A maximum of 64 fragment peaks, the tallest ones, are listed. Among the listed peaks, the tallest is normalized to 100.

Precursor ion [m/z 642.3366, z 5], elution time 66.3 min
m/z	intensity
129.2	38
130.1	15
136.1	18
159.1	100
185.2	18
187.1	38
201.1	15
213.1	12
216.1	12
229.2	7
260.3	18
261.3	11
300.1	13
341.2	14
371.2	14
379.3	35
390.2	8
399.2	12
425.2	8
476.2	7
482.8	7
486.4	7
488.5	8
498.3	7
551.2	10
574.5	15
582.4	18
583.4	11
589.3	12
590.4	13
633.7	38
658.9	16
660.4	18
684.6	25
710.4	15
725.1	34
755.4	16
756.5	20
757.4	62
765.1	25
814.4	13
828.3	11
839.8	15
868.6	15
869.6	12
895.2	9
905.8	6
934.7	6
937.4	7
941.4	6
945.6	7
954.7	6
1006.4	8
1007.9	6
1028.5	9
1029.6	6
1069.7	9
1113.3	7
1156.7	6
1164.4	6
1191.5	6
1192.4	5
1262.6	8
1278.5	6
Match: SVVLMSHLGRPDGVPMPDKYSLAPAAEELK
Match probability: 90%
Also possible: n/a
Formula: C142H231N37O43S2; Calculated mass: 3206.6468 Da; Backbone bonds with an ion: 12 of 29; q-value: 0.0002; Protein: Phosphoglycerate kinase (pgk1.L, Q6DD48); Residues: 57-86; Organism: Xenopus laevis; Stretches of unproven order: S1-V2, V3-L4, M5-R10, P11-V14, P15-K19, A26-E28, L29-K30
Peaks accounted for: a2 159.1, y7 757.4, y1-H2O 129.2, b2 187.1, y7²⁺ 379.3, b14²⁺ 725.1, y6 660.4, immonium Y 136.1, y2 260.3, y20³⁺ 710.4, y3-H2O or a4 371.2, y5 589.3, b4 399.2, y8 828.3, y10 1028.5, y26³⁺ 937.4, y10 M+1 1029.6, y9 941.4, y11 1191.5, y11 M+1 1192.4

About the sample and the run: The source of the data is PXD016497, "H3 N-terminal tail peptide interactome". Biological source: Xenopus laevis. Sample details: material: egg extract; extract: biotinylated H3.3 N-terminal tail peptide pull-down, streptavidin beads. Enzyme: trypsin. Run on Orbitrap Fusion, fragmented with HCD. Fragments were measured at unit resolution, so match them within 0.5 m/z.